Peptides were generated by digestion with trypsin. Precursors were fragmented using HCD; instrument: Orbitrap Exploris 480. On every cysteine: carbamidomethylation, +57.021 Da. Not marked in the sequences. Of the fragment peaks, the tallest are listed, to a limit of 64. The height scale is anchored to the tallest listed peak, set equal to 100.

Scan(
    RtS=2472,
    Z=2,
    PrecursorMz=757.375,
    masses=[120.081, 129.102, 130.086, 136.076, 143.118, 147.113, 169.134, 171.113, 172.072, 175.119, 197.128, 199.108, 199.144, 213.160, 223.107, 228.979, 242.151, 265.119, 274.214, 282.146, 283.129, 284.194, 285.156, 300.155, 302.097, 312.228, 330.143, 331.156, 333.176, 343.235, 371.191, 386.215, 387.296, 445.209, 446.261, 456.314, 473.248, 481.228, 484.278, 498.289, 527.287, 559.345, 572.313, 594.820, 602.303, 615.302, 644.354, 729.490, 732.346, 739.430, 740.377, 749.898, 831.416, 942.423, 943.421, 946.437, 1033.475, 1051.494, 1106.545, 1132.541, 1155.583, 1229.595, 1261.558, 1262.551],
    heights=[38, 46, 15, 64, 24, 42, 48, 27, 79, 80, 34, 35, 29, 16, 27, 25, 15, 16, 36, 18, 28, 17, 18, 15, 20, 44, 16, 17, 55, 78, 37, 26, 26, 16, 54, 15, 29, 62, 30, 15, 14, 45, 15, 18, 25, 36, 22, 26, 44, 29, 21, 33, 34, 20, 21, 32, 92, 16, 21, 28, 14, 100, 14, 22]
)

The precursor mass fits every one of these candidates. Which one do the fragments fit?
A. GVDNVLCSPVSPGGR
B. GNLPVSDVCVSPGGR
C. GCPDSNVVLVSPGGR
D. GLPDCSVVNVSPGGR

Select B (GNLPVSDVCVSPGGR). Per candidate, the matched b and y ions number 5 for A, 13 for B, 5 for C and 6 for D.

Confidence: 0.99
What each peak is:
- b2, 172.072
- y1, 175.119
- b3, 285.156
- y4, 386.215
- y5, 473.248
- y6, 572.313
- y12^2, 615.302
- y7, 732.346
- y8, 831.416
- y9, 946.437
- y10, 1033.475
- y11, 1132.541
- y12, 1229.595